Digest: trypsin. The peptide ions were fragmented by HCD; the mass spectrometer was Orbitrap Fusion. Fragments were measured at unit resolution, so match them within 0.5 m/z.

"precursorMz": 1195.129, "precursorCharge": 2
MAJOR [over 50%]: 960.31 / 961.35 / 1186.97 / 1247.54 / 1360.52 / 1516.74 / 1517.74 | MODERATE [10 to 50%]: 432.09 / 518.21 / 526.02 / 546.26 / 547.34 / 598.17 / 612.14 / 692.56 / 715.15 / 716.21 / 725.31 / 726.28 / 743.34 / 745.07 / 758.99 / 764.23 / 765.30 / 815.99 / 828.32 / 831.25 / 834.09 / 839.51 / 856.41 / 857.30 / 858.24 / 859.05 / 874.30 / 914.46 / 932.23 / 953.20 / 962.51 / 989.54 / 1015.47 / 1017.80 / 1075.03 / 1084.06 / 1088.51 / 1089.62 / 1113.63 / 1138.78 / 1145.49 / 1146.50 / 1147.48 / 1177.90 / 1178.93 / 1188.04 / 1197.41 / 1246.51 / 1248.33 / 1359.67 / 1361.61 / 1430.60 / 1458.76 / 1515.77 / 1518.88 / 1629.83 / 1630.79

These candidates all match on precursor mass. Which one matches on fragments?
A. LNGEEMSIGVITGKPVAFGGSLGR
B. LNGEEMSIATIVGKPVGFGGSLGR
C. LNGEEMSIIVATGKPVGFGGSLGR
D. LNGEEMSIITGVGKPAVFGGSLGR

Select A (LNGEEMSIGVITGKPVAFGGSLGR).

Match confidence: 99%
Peaks accounted for:
y10	960.31
prec-17^2+	1186.97
y16	1515.77
y13	1246.51
y12	1145.49
y11	1088.51
y4	432.09
y8	764.23
y14	1359.67
y11 isotope	1089.62
b8	874.30
y6	546.26
y15	1458.76
b5-17	526.02